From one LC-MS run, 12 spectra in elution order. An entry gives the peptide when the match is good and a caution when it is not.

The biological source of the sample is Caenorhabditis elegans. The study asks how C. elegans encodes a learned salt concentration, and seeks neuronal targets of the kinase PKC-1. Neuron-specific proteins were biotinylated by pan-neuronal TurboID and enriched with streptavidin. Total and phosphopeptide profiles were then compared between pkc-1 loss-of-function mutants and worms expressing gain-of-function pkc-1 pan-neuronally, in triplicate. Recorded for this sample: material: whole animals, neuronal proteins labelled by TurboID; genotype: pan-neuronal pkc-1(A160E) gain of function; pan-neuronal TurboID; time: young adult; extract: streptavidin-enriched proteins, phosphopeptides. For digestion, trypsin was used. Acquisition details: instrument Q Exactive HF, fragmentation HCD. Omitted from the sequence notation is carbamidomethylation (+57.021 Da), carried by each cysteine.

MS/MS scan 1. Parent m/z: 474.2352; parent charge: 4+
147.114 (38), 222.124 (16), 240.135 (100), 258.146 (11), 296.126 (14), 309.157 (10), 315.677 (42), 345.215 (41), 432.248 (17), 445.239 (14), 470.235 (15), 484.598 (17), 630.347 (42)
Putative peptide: EKS(ph)PEKVEEKPTSPTK (confidence 90%)
Mods: phosphorylation on S3
Formula: C78H133N20O32P
Mass error: -0.8 ppm
Cleavages seen: 5 of 15
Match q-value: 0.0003
Source protein: Muscle M-line assembly protein unc-89 (unc-89, O01761)
Order taken from the database: E1-K2, S3-K10, P11-T12, P14-T15
Peak labels:
y1 +K	147.114
y3 +PT	345.215
y4 +S	432.248
y6 +PT	630.347
y6(2+)	315.677
b2 +EK	258.146
b2-H2O	240.135

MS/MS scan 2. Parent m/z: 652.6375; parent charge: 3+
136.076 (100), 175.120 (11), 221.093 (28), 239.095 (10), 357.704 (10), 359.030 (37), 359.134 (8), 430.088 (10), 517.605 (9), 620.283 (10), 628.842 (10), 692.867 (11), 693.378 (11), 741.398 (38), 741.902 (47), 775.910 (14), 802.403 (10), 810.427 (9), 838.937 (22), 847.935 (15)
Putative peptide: YGSS(ph)PQQSRPVEEQKR (confidence 90%)
Mods: phosphorylation on S4
Formula: C78H127N26O31P
Mass error: +0.4 ppm
Cleavages seen: 5 of 15
Source protein: LisH domain-containing protein (CELE_F46B6.5, H2L2B2)
Order taken from the database: Y1-G2, S3-S4, Q7-K15
Peak labels:
y1 +R	175.120
y10(2+)	628.842
y11(2+) +Q	692.867
y12(2+) +P	741.398
b2 +YG	221.093
y13-H3PO4(2+)	775.910
y15-H3PO4(2+)	847.935
imm. Y	136.076
y12(2+) 13C	741.902

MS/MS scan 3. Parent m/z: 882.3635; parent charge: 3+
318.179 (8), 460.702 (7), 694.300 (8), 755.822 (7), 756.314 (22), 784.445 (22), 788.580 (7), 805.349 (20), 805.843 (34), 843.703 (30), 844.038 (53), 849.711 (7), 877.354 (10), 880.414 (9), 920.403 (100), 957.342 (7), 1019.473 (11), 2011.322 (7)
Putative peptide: QDGKDEDGEIS(ph)DKEVPESSSDNGK (confidence 60%) or something else (confidence 40%)
Peak labels:
y3 +NGK	318.179
y7	694.300
y9 +PE	920.403
y9(2+)	460.702
y10 +V	1019.473
y17-H3PO4(2+)	880.414
b9-NH3	957.342
parent-H3PO4(3+)	849.711

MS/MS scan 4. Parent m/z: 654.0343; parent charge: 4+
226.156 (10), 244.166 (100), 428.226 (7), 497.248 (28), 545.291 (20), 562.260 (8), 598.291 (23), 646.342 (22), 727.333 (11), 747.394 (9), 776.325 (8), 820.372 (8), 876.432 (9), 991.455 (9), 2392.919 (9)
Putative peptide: REAAS(ph)PKQSEEEEADETTSVDPK (confidence 95%)
Mods: phosphorylation on S5
Formula: C102H166N29O49P
Mass error: -1.8 ppm
Cleavages seen: 9 of 22
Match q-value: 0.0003
Source protein: JNK-interacting protein (unc-16, P34609)
Order taken from the database: R1-A4, S5-K7, Q8-E13, S19-D21, P22-K23
Peak labels:
y2 +PK	244.166
y5 +SVD	545.291
y6 +T	646.342
y7 +T	747.394
y8 +E	876.432
y9 +D	991.455
b4	428.226
b7 +S(ph)PK	820.372
b13(2+)	776.325
y2-H2O	226.156
b5-H3PO4	497.248
b11-H3PO4(2+)	598.291
b13-H3PO4(2+)	727.333

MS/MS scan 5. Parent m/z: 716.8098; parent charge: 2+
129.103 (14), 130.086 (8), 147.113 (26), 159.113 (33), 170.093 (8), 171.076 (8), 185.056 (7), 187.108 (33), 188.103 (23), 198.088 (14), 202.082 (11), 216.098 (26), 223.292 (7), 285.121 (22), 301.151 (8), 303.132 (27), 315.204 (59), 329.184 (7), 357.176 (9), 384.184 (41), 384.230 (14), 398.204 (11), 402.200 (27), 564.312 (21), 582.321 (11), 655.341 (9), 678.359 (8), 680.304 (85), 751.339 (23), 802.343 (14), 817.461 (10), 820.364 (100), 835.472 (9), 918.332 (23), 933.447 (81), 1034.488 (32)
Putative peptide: VSNTIS(ph)APTS(ph)PAK (confidence 98%)
Mods: phosphorylation on S6 and phosphorylation on S10
Formula: C54H95N15O26P2
Mass error: +0.2 ppm
Cleavages seen: 8 of 12
Source protein: ATP-grasp domain-containing protein (snn-1, Q8MXU3)
Order taken from the database: V1-S2, P8-S10, P11-A12
Peak labels:
y1 +K	147.113
y3 +PA	315.204
y6 +PTS(ph)	680.304
y7 +A	751.339
y8 +S(ph)	918.332
b2 +VS	187.108
b3 +N	301.151
b4 +T	402.200
y1-H2O	129.103
y1-NH3	130.086
y6-H3PO4	582.321
y8-H3PO4	820.364
y9-H3PO4	933.447
y10-H3PO4	1034.488
b7-H3PO4	655.341
a2	159.113
int NT-CO	188.103
int NT-H2O	198.088
int SN	202.082
int NT	216.098
int SNT-H2O	285.121
int SNT	303.132
int NTI	329.184

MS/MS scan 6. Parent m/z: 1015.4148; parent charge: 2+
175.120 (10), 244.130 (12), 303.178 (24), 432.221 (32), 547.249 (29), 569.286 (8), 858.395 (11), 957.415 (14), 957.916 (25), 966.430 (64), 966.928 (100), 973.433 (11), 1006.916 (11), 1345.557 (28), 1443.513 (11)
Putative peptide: KDETINEEDS(ph)EIDEQR (confidence 99%)
Mods: phosphorylation on S10
Formula: C77H125N22O40P
Mass error: -0.5 ppm
Cleavages seen: 5 of 15
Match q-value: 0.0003
Source protein: Serine/threonine-protein kinase sel-5 (sel-5, G5ECQ3)
Order taken from the database: K1-D2, E3-I12
Peak labels:
y1 +R	175.120
y2 +Q	303.178
y3 +E	432.221
y4 +D	547.249
b2 +KD	244.130
y7-H3PO4	858.395
y8-H3PO4	973.433
y11-H3PO4	1345.557
parent-H3PO4(2+)	966.430
parent-H3PO4(2+) 13C	966.928

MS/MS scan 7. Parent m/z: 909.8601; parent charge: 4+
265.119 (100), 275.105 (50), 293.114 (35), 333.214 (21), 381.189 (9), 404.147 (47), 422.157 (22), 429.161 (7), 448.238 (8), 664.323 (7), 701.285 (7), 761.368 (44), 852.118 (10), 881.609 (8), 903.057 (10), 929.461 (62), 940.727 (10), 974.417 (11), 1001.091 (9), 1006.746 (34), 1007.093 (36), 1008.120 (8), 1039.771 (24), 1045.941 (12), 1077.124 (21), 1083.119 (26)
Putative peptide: EYEVSEDEDEHQQS(ph)QVQRDES(ph)PAPSEDSVK (confidence 35%) or EYEVS(ph)EDEDEHQQSQVQRDES(ph)PAPSEDSVK (confidence 20%) or something else (confidence 45%)
Peak labels, assuming the first:
y3 +SVK	333.214
y4 +D	448.238
y6 +SE	664.323
y7 +P	761.368
y7(2+)	381.189
y9 +PA	929.461
b2 +EY	293.114
b3 +E	422.157
b2-H2O	275.105
b3-H2O	404.147
a2	265.119
int PSED	429.161

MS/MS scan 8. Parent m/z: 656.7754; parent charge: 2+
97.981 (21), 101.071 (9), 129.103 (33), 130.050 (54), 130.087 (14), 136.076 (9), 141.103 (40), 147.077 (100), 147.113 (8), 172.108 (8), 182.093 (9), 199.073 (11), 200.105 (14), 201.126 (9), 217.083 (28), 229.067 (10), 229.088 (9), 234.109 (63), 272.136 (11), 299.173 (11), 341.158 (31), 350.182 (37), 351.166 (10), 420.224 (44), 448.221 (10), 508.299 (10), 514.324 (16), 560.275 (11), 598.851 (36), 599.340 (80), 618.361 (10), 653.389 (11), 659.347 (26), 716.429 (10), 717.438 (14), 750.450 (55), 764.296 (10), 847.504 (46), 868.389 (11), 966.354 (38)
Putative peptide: RDS(ph)PLDSDLSQ (confidence 90%) or RDSPLDS(ph)DLSQ (confidence 10%)
Mods: phosphorylation on S3
Formula: C49H82N15O25P
Mass error: +1.4 ppm
Cleavages seen: 5 of 10
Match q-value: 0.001
Source protein: Probable 3',5'-cyclic phosphodiesterase pde-3 (pde-3, Q8I0P7)
Order taken from the database: R1-D2, S3-D6, S7-D8
Peak labels, assuming the first:
y1 +Q	147.077
y2 +S	234.109
b2 +RD	272.136
b6	764.296
b8 +SD	966.354
y1-NH3	130.050
y2-NH3	217.083
b3-H3PO4	341.158
b8-H3PO4	868.389
imm. Q	101.071

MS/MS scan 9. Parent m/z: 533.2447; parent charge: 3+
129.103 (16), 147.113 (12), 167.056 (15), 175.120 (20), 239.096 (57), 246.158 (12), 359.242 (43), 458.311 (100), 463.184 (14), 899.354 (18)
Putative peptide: (ac)-TNRETS(ph)DDVVIAR (confidence 45%) or (ac)-TNRET(ph)SDDVVIAR (confidence 25%) or (ac)-T(ph)NRETSDDVVIAR (confidence 20%)
Source protein: Cytokinesis defective protein 7 (cyk-7, P34325)
Peak labels, assuming the first:
y1 +R	175.120
y2 +A	246.158
y3 +I	359.242
y4 +V	458.311

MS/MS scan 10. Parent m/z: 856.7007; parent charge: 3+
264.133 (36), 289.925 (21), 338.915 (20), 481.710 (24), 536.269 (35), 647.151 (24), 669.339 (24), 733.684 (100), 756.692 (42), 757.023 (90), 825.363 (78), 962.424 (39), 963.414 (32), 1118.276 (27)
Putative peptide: SDS(ph)PPHTDVSYVQLHSSDGTGSSK (confidence 35%) or S(ph)DSPPHTDVSYVQLHSSDGTGSSK (confidence 10%) or SDSPPHTDVSY(ph)VQLHSSDGTGSSK (confidence 5%) or something else (confidence 50%)
Peak labels, assuming the first:
y6	536.269
y9 +SSD	825.363
y10 +H	962.424
y10(2+)	481.710
y21(3+)	733.684

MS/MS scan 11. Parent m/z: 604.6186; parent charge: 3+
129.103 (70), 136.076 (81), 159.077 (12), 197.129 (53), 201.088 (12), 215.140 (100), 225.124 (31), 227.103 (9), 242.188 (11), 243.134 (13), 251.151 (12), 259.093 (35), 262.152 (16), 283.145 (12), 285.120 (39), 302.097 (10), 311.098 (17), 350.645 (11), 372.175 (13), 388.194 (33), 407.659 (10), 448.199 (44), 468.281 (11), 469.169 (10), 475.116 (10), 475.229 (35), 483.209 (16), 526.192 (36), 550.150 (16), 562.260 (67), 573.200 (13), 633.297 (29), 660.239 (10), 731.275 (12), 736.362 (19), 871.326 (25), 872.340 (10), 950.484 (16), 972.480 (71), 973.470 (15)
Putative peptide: EIEELKPEIASSGS(ph)SR (confidence 85%) or EIEELKPEIASSGSS(ph)R (confidence 10%) or EIEELKPEIASS(ph)GSSR (confidence 5%)
Mods: phosphorylation on S14
Formula: C72H123N20O32P
Mass error: -0.6 ppm
Cleavages seen: 6 of 15
Source protein: Small ribosomal subunit protein RACK1 (rack-1, Q21215)
Order taken from the database: E1-I2, E4-I9, S12-S14, S15-R16
Peak labels, assuming the first:
y2 +SR	262.152
y5 +SGS(ph)	573.200
y6 +S	660.239
y7 +A	731.275
b2 +EI	243.134
b3 +E	372.175
y4-H3PO4	388.194
y5-H3PO4	475.229
y6-H3PO4	562.260
y7-H3PO4	633.297
y10-H3PO4	972.480
y14-H3PO4(2+)	736.362
b2-H2O	225.124
b4-H2O	483.209
b8-H2O	950.484
a2	215.140
int AS	159.077
int PE	227.103
int LK	242.188
int EE	259.093
int ELKP	468.281

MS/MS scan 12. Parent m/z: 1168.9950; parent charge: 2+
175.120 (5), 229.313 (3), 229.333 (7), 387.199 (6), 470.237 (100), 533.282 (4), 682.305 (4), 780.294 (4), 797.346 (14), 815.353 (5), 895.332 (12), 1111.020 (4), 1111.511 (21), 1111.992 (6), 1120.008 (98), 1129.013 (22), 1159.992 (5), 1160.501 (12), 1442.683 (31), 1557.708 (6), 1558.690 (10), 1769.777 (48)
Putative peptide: RTET(ph)PDDGEYAPYAGTGPGFR (confidence 90%)
Mods: phosphorylation on T4
Formula: C98H142N27O38P
Mass error: +0.3 ppm
Cleavages seen: 6 of 20
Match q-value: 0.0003
Source protein: Protein cab-1 (cab-1, Q93249)
Order taken from the database: R1-E3, P5-D6, G8-T16, G17-F20
Peak labels:
y1 +R	175.120
y5	533.282
y14	1442.683
y15 +D	1557.708
y17 +PD	1769.777
b3 +RTE	387.199
b6 +T(ph)PD	780.294
b7 +D	895.332
b4-H3PO4	470.237
b6-H3PO4	682.305
b7-H3PO4	797.346
parent-H3PO4(2+)	1120.008
parent-H2O(2+)	1159.992
parent-NH3(2+)	1160.501